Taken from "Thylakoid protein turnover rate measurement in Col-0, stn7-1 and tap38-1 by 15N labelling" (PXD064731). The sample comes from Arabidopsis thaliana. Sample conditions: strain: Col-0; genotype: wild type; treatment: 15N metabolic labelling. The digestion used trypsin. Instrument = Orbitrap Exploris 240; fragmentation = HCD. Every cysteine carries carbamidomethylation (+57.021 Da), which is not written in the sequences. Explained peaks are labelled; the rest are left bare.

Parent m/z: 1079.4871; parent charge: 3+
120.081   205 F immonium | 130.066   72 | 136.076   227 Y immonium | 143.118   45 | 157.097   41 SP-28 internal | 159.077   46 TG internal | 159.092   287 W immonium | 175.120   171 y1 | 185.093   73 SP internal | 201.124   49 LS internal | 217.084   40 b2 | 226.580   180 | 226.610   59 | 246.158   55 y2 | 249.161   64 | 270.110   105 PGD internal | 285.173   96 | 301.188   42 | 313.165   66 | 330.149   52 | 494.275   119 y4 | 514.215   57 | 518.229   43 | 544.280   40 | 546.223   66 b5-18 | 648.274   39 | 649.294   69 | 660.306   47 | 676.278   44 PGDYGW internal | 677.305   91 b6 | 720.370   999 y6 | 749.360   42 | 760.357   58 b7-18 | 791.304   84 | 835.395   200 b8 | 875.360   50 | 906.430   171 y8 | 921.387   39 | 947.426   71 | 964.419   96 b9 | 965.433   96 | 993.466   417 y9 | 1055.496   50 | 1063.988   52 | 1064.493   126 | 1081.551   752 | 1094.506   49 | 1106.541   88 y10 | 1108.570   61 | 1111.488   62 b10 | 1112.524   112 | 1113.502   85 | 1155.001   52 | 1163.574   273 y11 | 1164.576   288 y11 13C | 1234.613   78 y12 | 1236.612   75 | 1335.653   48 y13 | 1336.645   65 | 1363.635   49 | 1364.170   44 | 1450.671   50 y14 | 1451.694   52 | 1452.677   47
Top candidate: ESPSYLTGEFPGDYGWDTAGLSADPETFAR, confident, 99%
Formula: C145H202N34O51 | Explained intensity: 60% | Bond coverage: 16 of 29 | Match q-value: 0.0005 | Cleavage: one end was not made by the enzyme | Stretches of unproven order: E1-S2, P3-L6, T7-G8, P11-W16, A23-D24, P25-E26, T27-F28